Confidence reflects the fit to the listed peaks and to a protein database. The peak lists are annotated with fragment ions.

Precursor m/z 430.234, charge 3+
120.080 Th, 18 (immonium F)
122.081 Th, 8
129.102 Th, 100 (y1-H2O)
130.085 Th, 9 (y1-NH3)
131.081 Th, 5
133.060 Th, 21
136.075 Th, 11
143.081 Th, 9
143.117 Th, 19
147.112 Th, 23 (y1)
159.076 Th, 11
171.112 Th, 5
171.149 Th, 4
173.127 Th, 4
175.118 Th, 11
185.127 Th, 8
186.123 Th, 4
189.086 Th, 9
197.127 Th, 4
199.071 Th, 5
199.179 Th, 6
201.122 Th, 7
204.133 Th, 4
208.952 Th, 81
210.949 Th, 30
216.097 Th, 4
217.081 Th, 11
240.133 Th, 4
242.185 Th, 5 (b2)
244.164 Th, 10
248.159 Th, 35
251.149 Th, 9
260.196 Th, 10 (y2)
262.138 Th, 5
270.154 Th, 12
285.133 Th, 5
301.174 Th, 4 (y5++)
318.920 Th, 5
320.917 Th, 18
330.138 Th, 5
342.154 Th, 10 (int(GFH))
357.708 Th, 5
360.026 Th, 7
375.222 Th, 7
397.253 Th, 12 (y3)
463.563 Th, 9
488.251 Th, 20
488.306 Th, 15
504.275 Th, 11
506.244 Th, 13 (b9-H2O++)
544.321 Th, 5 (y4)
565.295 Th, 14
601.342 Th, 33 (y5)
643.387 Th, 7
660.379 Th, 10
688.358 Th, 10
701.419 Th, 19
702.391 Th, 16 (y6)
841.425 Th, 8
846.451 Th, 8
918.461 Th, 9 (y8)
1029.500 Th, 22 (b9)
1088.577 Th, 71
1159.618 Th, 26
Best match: LKESETGFHLK
Chance of being right: 0.99
Other candidates: none found
Modifications: none
Monoisotopic mass: 1287.6823 Da
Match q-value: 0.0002
Observed mass: 1287.680 Da

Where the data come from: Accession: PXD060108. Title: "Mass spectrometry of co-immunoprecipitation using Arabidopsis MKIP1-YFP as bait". The sample was prepared from Arabidopsis thaliana. Co-immunoprecipitation with anti-YFP beads coupled to shotgun proteomics was used to identify proteins bound to the plastid protein MKIP1 in Arabidopsis lines expressing MKIP1-YFP, with untransformed wild-type (Col-0) plants as controls. Three independent experiments with multiple replicate plants were analysed separately. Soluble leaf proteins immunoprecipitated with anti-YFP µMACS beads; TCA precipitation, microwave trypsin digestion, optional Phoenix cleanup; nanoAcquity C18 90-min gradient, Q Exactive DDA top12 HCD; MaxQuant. Experimental condition: strain: Col-0; extract: anti-YFP co-immunoprecipitate. Protease for the digest: trypsin. Mass spectrometer: Q Exactive. Fragments with a clear isotope pattern were recalculated as singly charged ions.